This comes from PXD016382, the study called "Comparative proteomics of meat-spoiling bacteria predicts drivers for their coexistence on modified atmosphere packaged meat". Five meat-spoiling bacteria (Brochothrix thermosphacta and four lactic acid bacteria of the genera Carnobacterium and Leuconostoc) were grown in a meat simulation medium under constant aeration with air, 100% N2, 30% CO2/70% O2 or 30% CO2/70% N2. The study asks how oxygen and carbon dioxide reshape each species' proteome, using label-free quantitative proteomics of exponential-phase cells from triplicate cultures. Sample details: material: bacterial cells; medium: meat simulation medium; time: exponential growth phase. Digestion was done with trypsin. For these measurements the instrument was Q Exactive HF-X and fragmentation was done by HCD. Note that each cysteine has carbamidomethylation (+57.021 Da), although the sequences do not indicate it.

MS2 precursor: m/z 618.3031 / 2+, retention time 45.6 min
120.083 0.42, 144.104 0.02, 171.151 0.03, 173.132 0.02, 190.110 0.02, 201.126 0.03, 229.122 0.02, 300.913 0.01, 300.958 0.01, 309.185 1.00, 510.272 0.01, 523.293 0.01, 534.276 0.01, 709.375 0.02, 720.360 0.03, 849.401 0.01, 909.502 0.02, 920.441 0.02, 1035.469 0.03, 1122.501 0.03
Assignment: ISDAEWEVMR
Assignment confidence: fairly confident
Not ruled out: n/a
PTMs: none | Formula: C53H82N14O18S | Error: +21.4 ppm | Bonds covered: 6 of 9 | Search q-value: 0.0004
Peak labels: 1122.501 y9 | 1035.469 y8 | 201.126 b2 | 720.360 y5 | 920.441 y7 | 173.132 a2 | 849.401 y6 | 534.276 y4